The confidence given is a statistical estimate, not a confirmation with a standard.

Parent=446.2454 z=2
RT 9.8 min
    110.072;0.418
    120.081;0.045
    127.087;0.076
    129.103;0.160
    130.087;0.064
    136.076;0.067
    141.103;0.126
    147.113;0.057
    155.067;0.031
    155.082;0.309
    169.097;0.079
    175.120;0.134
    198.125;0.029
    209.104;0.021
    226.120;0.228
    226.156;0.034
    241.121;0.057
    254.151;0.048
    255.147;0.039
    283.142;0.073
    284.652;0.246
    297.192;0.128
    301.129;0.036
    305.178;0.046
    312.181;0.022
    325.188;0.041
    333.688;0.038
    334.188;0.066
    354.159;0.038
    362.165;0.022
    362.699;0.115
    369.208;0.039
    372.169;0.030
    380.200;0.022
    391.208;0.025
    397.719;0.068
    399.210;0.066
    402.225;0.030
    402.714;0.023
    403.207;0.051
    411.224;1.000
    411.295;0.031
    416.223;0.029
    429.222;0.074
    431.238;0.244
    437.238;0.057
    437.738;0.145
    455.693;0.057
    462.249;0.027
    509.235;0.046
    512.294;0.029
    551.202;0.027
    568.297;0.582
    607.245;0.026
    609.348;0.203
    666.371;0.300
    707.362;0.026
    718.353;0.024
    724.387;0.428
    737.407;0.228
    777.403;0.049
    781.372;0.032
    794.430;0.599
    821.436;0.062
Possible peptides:
1. PGAGPLSHR (almost certain, 99%)
Formula: C38H62N14O11
Precursor mass error: +4.5 ppm
Backbone bonds with an ion: 8 of 8
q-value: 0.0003
Stretches of unproven order: none
Peaks accounted for: y8 at 794.430 | imm. H at 110.072 | b2 at 155.082 | y6 at 666.371 | y7 at 737.407 | b3 at 226.120 | y5 at 609.348 | y1 at 175.120 | a2 at 127.087 | b4 at 283.142 | y8(2+) at 397.719 | y3 at 399.210 | prec-18(2+) at 437.238 | y8-17 at 777.403 | y5(2+) at 305.178 | y7(2+) at 369.208 | a4 at 255.147 | y6(2+) at 333.688 | y4 at 512.294 | a3 at 198.125 | b5 at 380.200 | y2 at 312.181

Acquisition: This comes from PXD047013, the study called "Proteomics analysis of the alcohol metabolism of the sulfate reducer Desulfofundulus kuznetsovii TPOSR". Sample from Desulfofundulus sp. TPOSR. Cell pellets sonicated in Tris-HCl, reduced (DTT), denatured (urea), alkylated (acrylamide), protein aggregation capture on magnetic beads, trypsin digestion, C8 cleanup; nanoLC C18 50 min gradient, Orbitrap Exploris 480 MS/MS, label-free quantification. Digestion enzyme: trypsin. Spectra were acquired by HCD fragmentation; the instrument was Orbitrap Exploris 480.